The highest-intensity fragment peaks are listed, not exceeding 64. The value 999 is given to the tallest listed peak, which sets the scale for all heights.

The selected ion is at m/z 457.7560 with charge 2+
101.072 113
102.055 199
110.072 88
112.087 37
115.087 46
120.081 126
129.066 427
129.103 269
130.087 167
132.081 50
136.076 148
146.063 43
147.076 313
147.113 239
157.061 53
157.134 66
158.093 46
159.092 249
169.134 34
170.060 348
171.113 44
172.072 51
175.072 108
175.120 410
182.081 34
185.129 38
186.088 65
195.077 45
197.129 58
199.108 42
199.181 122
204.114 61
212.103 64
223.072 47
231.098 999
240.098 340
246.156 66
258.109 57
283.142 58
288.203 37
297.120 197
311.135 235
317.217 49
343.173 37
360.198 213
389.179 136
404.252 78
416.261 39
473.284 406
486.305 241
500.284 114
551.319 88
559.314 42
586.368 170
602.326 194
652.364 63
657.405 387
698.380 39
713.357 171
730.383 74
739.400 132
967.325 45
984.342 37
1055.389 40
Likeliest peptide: EQALLNAR (near certain)
Modifications: none
Theoretical neutral mass: 913.4981 Da
Precursor error: -0.7 ppm
Share of listed intensity explained: 30%
Bonds covered: 6 of 7
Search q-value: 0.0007
Protein's organism: Homo sapiens
Precursor neutral mass: 913.497 Da
Order not fixed by the main ion series: E1-Q2
Interpreted peaks:
101.072 113 imm Q
102.055 199 a1
110.072 88 ?
112.087 37 imm R-17
115.087 46 ?
120.081 126 ?
129.066 427 ?
129.103 269 ?
130.087 167 ?
132.081 50 ?
136.076 148 ?
146.063 43 ?
147.076 313 ?
147.113 239 ?
157.061 53 ?
157.134 66 ?
158.093 46 y1-17
159.092 249 ?
169.134 34 ?
170.060 348 ?
171.113 44 ?
172.072 51 ?
175.072 108 ?
175.120 410 y1
182.081 34 ?
185.129 38 ?
186.088 65 ?
195.077 45 ?
197.129 58 ?
199.108 42 ?
199.181 122 ?
204.114 61 ?
212.103 64 ?
223.072 47 ?
231.098 999 ?
240.098 340 b2-18
246.156 66 y2
258.109 57 b2
283.142 58 ?
288.203 37 ?
297.120 197 ?
311.135 235 b3-18
317.217 49 ?
343.173 37 y3-17
360.198 213 y3
389.179 136 ?
404.252 78 ?
416.261 39 ?
473.284 406 y4
486.305 241 ?
500.284 114 ?
551.319 88 ?
559.314 42 ?
586.368 170 y5
602.326 194 ?
652.364 63 ?
657.405 387 y6
698.380 39 ?
713.357 171 ?
730.383 74 ?
739.400 132 ?
967.325 45 ?
984.342 37 ?
1055.389 40 ?

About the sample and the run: The sample was prepared from Homo sapiens. Recorded for this sample: strain: HCT116 RAD21-mAID-mClover OsTIR1; material: chromatin-bound protein immunoprecipitate. Digestion of the proteins employed trypsin. The experiment used Q Exactive as its mass spectrometer. Note that fragments of known charge are reported as if singly charged.